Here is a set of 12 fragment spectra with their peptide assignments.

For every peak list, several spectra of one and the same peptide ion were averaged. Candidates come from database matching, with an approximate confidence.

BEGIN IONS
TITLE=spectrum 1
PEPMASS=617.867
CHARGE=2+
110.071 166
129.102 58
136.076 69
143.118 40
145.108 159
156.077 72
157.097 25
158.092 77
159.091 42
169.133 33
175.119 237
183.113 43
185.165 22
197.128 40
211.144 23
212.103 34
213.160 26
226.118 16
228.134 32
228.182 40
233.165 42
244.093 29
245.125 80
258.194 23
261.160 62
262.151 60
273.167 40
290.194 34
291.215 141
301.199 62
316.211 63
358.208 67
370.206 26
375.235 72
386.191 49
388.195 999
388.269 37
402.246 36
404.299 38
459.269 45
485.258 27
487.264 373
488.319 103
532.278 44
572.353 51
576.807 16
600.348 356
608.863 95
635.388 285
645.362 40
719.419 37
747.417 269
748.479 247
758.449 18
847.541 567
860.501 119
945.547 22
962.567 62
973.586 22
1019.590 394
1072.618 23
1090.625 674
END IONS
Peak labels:
145.108  whole tag
158.092  y1-NH3+
175.119  y1+
185.165  int. VI-CO
213.160  int. VI
233.165  int. IF-CO
245.125  y2-NH3+
261.160  int. IF
262.151  y2+
273.167  b2+
358.208  y3-NH3+
375.235  y3+
388.195  b3+
459.269  a4+
487.264  b4+
488.319  y4+
572.353  a5+
600.348  b5+
608.863  prec-H2O++
635.388  y5+
719.419  a6+
747.417  b6+
748.479  y6+
847.541  y7+
860.501  b7+
945.547  y8-NH3+
962.567  y8+
973.586  b8+
1019.590  y9+
Peptide candidates:
  [iTRAQ4plex]-AGDVIFLLSR - very high

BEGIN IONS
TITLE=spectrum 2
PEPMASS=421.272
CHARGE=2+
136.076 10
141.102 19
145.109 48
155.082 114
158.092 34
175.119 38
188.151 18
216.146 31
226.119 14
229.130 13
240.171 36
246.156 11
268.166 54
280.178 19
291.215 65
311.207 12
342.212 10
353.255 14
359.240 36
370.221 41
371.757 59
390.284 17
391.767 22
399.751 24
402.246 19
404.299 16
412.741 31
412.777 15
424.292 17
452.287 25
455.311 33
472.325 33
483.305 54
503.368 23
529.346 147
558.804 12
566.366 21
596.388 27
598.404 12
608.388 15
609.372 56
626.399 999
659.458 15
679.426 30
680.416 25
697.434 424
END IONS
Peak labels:
145.109  whole tag
155.082  int. PG
158.092  y1-NH3+
175.119  y1+
188.151  a1+
216.146  b1+
229.130  y2-NH3+
246.156  y2+
268.166  int. PGL
359.240  y3+
370.221  b3+
452.287  int. PGLLA
455.311  a4+
472.325  y4+
483.305  b4+
529.346  y5+
596.388  b5+
609.372  y6-NH3+
626.399  y6+
Peptide candidates:
  [iTRAQ4plex]-APGLLAR - very high

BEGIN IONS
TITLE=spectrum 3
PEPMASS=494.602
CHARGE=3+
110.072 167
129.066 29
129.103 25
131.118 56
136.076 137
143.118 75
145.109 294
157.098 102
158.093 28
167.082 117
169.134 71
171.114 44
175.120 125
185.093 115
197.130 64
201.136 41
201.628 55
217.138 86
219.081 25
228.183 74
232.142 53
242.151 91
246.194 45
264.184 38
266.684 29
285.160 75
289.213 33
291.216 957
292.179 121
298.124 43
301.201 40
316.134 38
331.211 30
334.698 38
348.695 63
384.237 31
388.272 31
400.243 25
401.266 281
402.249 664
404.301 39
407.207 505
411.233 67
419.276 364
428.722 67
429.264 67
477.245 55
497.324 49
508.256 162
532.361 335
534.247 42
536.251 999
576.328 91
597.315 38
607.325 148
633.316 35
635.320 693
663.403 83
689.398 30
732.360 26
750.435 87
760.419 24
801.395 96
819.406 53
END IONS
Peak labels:
145.109  whole tag
157.098  int. PS-CO
167.082  int. PS-H2O
169.134  int. VP-CO
185.093  int. PS
197.130  int. VP
201.628  y2-NH3++
219.081  int. SM
242.151  int. LQ
264.184  a1+
266.684  y3++
291.216  y1+
292.179  b1+
298.124  int. PSM-H2O
316.134  int. PSM
401.266  y2-H2O+
402.249  y2-NH3+
407.207  b2+
419.276  y2+
508.256  a3+
532.361  y3+
536.251  b3+
607.325  a4+
635.320  b4+
663.403  y4+
750.435  y5+
801.395  b6-H2O+
819.406  b6+
Peptide candidates:
  [iTRAQ4plex]-FDEVPSMLQK[iTRAQ4plex] - very high

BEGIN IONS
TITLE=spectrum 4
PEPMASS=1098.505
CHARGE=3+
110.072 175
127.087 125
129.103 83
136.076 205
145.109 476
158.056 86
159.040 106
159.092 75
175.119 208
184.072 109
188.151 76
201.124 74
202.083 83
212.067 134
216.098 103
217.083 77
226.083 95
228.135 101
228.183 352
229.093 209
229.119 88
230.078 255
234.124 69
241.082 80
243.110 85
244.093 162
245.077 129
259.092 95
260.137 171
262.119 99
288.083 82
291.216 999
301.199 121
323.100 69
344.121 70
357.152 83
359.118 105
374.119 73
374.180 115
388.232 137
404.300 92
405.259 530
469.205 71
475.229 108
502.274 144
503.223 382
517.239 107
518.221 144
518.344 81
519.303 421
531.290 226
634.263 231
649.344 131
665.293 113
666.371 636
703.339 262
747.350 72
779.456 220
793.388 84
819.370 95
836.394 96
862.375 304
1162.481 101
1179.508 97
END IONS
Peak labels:
136.076  Imm-Y
145.109  whole tag
175.119  y1+
228.135  int. VGA
243.110  int. GAN
260.137  b1+
288.083  int. DGD
357.152  b2-NH3+
359.118  int. NDE
374.180  b2+
475.229  a3+
503.223  b3+
531.290  y4+
634.263  b4+
703.339  y6+
747.350  b5+
862.375  b6+
Peptide candidates:
  [iTRAQ4plex]-DNEMLDITSVGANDEYK[iTRAQ4plex]YEDGDNLER - high

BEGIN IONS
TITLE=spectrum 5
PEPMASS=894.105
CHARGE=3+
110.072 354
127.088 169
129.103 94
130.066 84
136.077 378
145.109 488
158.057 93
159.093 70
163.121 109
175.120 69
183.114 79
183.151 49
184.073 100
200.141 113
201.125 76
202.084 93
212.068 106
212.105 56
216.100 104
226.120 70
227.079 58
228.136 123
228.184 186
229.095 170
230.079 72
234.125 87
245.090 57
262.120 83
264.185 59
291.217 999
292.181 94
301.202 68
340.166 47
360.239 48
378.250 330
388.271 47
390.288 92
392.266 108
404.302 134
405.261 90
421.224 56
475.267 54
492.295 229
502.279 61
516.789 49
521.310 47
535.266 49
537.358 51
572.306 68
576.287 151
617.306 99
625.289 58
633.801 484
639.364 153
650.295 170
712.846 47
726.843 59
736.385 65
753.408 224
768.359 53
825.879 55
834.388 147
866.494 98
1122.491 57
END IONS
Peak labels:
145.109  whole tag
159.093  Imm-W
184.073  int. NS-H2O
200.141  int. IN-CO
202.084  int. NS
216.100  int. TN
228.136  int. IN
230.079  int. ND
234.125  int. NF-CO
262.120  int. NF
264.185  a1+
291.217  y1+
292.181  b1+
360.239  y2-H2O+
378.250  y2+
421.224  b2+
475.267  y3-NH3+
492.295  y3+
502.279  int. DNK[iTRAQ4plex]
535.266  b3+
576.287  b7++
617.306  int. DNK[iTRAQ4plex]D
625.289  b8-NH3++
633.801  b8++
639.364  y4+
650.295  b4+
726.843  b9++
736.385  y5-NH3+
753.408  y5+
768.359  b10-H2O++
825.879  b11-NH3++
834.388  b11++
866.494  y6+
Peptide candidates:
  [iTRAQ4plex]-FENDNK[iTRAQ4plex]DDWTNFINFNSK[iTRAQ4plex] - very high

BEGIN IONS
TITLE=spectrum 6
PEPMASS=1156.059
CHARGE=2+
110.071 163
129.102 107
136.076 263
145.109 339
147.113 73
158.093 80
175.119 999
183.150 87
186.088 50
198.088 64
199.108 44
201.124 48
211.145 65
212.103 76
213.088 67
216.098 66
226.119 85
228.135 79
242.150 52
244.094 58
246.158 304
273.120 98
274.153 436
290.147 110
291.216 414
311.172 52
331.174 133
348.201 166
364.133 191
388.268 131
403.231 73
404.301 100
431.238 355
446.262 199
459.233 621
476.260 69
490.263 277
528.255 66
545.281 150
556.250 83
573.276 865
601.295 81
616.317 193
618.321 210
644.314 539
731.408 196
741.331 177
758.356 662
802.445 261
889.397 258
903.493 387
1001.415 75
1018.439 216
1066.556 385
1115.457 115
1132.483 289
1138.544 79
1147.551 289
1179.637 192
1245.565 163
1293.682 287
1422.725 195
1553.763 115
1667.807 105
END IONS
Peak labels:
136.076  Imm-Y
145.109  whole tag
158.093  y1-NH3+
175.119  y1+
186.088  int. GQ
198.088  int. QS-H2O
201.124  int. SI
216.098  int. QS
228.135  int. NL
242.150  int. LQ
244.094  int. EN
246.158  a1+
273.120  y2-NH3+
274.153  b1+
290.147  y2+
331.174  b2+
403.231  y3+
431.238  a3+
459.233  b3+
490.263  y4+
545.281  a4+
556.250  b4-NH3+
573.276  b4+
601.295  y5-NH3+
616.317  a5+
618.321  y5+
644.314  b5+
731.408  y6+
741.331  b6-NH3+
758.356  b6+
802.445  y7+
889.397  b7+
903.493  y8+
1001.415  b8-NH3+
1018.439  b8+
1066.556  y9+
1115.457  b9-NH3+
1132.483  b9+
1147.551  prec-NH3++
1179.637  y10+
1245.565  b10+
1293.682  y11+
1422.725  y12+
1553.763  y13+
1667.807  y14+
Peptide candidates:
  [iTRAQ4plex]-EGQNANMENLYTALQSIDR - very high

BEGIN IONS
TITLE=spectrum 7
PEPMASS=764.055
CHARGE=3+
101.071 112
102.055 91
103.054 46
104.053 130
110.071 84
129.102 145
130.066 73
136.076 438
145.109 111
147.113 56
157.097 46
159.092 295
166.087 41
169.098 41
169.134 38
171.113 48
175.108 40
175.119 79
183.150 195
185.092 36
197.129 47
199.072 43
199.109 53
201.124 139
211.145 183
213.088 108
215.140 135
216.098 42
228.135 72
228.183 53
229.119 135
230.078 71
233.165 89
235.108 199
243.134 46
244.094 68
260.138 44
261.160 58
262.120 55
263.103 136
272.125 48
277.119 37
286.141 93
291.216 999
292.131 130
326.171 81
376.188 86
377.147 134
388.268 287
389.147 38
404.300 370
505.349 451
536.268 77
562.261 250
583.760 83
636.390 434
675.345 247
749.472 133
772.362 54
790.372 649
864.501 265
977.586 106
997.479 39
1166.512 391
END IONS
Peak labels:
104.053  Imm-M
145.109  whole tag
197.129  int. TI-H2O
201.124  int. ID-CO
215.140  int. TI
229.119  int. ID
230.078  int. ND
233.165  int. FL-CO
235.108  int. DF-CO
260.138  b1+
261.160  int. FL
262.120  int. FN
263.103  int. DF
291.216  y1+
376.188  int. IDF
377.147  int. DFN
404.300  y2+
505.349  y3+
562.261  b5+
636.390  y4+
675.345  b6+
749.472  y5+
772.362  b7-H2O+
790.372  b7+
864.501  y6+
977.586  y7+
1166.512  b10+
Peptide candidates:
  [iTRAQ4plex]-DGSGTIDFNDFLDIMTIK[iTRAQ4plex] - very high

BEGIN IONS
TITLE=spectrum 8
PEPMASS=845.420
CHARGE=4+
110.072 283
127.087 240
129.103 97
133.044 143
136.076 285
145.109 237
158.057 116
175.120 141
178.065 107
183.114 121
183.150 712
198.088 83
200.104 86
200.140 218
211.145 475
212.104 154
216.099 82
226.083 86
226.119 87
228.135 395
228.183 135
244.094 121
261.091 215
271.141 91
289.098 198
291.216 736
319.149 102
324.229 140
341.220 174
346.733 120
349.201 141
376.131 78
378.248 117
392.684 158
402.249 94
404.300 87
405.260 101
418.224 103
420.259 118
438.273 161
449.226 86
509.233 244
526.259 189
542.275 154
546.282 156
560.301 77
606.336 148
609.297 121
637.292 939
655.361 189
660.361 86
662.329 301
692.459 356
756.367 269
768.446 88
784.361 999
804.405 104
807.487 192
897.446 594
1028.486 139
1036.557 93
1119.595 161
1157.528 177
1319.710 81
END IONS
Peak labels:
133.044  Imm-C(cam)
145.109  whole tag
291.216  y1+
324.229  int. PIL
341.220  int. ILN
346.733  y3++
349.201  b2+
376.131  int. C[Carbamidomethyl]QS
402.249  y2-H2O+
420.259  y2+
438.273  int. PILN
509.233  b3+
609.297  a4+
637.292  b4+
692.459  y3+
756.367  a5+
784.361  b5+
807.487  y4+
897.446  b6+
1028.486  b7+
1036.557  y6+
1119.595  y7-CH4SO+
1157.528  b8+
1319.710  y9-CH4SO+
Peptide candidates:
  [iTRAQ4plex]-GFC[Carbamidomethyl]QFIMEPILNLC[Carbamidomethyl]QSIM[Oxidation]NDDK[iTRAQ4plex]EK[iTRAQ4plex] - very high

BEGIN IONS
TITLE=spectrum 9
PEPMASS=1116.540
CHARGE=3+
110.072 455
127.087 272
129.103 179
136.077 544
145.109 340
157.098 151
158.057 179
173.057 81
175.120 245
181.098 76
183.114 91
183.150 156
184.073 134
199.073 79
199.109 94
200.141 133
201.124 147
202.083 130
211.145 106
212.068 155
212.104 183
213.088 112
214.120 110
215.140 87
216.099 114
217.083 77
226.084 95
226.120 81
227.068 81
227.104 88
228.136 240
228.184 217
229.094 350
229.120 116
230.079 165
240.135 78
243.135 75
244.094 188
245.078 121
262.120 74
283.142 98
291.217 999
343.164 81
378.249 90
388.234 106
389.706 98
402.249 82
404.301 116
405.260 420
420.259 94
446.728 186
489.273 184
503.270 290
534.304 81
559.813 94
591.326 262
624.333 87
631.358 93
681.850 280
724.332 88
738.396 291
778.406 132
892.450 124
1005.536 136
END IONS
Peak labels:
145.109  whole tag
291.217  y1+
343.164  int. DNL
388.234  y2-NH3+
389.706  b4++
405.260  y2+
446.728  b5++
503.270  b6++
534.304  y3+
559.813  b7++
591.326  y4+
624.333  b8++
681.850  b9++
738.396  y5+
778.406  b4+
892.450  b5+
1005.536  b6+
Peptide candidates:
  [iTRAQ4plex]-DMK[iTRAQ4plex]DNLIEDIDDFNNNNSTIFGENK[iTRAQ4plex] - high

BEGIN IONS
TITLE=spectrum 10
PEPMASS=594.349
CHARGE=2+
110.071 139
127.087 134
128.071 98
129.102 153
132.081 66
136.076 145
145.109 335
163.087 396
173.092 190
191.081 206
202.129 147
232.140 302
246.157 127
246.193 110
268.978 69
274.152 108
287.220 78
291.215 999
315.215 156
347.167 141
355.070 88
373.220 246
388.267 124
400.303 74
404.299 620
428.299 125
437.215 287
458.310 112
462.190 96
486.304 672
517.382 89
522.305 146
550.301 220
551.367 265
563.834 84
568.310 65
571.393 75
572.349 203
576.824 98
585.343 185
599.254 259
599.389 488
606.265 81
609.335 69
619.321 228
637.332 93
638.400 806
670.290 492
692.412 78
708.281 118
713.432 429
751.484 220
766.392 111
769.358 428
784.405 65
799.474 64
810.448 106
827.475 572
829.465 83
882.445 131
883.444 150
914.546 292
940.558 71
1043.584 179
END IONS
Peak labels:
136.076  Imm-Y
145.109  whole tag
246.157  a1+
274.152  b1+
291.215  y1+
404.299  y2+
437.215  b2+
522.305  a3+
550.301  b3+
551.367  y3+
585.343  prec-H2O++
609.335  a4+
619.321  b4-H2O+
637.332  b4+
638.400  y4+
751.484  y5+
766.392  b5-H2O+
784.405  b5+
914.546  y6+
Peptide candidates:
  [iTRAQ4plex]-EYLSFLK[iTRAQ4plex] - very high

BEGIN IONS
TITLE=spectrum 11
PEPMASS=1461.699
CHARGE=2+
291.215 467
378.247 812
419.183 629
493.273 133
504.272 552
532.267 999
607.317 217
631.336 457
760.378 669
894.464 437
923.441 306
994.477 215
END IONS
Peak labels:
291.215  y1+
378.247  y2+
419.183  b3+
493.273  y3+
504.272  a4+
532.267  b4+
607.317  y4+
631.336  b5+
760.378  b6+
894.464  y7+
923.441  b7+
994.477  b8+
Peptide candidates:
  [iTRAQ4plex]-GC[Carbamidomethyl]GIVEYATYEEAQEAISSLNDSK[iTRAQ4plex] - high

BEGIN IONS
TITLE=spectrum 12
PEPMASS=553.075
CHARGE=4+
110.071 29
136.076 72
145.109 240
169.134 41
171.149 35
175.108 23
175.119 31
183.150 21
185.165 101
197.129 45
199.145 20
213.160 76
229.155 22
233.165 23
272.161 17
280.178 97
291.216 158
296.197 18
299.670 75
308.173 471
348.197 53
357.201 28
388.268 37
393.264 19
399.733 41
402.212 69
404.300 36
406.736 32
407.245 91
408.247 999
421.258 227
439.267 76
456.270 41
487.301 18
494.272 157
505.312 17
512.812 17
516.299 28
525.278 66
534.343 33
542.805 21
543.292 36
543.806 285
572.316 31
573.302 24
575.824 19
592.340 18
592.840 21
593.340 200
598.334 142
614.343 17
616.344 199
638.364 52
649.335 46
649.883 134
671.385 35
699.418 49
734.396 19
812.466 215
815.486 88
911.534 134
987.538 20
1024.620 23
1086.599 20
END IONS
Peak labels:
145.109  whole tag
169.134  int. PV-CO
171.149  int. VV-CO
185.165  int. VL-CO
197.129  int. PV
199.145  int. VV
213.160  int. VL
291.216  y1+
296.197  int. PVV
399.733  y6-NH3++
402.212  b2+
408.247  y6++
487.301  a3+
494.272  y8++
505.312  y3+
525.278  int. PGRVD
543.806  y9++
593.340  y10++
598.334  b4-H2O+
616.344  b4+
649.883  y11++
699.418  y12++
812.466  b6+
815.486  y6+
911.534  b7+
987.538  y8+
1024.620  b8+
1086.599  y9+
Peptide candidates:
  [iTRAQ4plex]-EQITPVVLVVGDPGRVDK[iTRAQ4plex] - very high

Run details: The biological source of the sample is Plasmodium falciparum. Fragmentation method: HCD.